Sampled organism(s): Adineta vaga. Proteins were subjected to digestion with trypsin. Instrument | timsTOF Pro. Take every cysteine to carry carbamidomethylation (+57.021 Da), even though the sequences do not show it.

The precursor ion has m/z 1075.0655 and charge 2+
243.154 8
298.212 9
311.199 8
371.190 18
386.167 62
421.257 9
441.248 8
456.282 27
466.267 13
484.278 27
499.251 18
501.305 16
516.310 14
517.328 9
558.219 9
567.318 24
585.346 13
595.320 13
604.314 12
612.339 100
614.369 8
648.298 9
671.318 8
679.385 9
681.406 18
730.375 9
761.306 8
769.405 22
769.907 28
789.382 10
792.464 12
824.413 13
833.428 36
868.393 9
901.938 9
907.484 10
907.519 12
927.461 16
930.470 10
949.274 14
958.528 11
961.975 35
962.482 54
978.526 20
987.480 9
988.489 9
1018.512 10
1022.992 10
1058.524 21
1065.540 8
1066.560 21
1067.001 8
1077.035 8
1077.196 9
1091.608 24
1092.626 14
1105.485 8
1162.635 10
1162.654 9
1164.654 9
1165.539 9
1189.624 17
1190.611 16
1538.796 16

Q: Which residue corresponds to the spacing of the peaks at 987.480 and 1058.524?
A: Here the gap is 71.044, a match for alanine (A) with its residue mass of 71.037.

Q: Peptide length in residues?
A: The peptide has 20 residues.

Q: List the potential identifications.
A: ILAGEQPDYALADLYNAIAK - 0.99

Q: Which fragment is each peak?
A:
298.212,b3
371.190,int LAGE
386.167,int AGEQ
456.282,a5
466.267,b5-H2O
484.278,b5
516.310,y5
595.320,b6-NH3
612.339,b6
679.385,y6
769.405,y14(2+)
769.907,y14(2+) iso1
792.464,y7
824.413,b8
833.428,y15(2+)
907.484,y8
961.975,y18(2+)
962.482,y18(2+) iso1
978.526,y9
987.480,b9
988.489,b9 iso1
1018.512,y19(2+)
1058.524,b10
1066.560,parent-NH3(2+)
1091.608,y10
1162.654,y11

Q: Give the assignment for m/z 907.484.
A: The annotation at m/z 907.484 is y8, which stands for the last 8 residues (DLYNAIAK), charge 1+.

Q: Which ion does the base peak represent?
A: m/z 612.339 is assigned as b6, that is, the first 6 residues (ILAGEQ), charge 1+.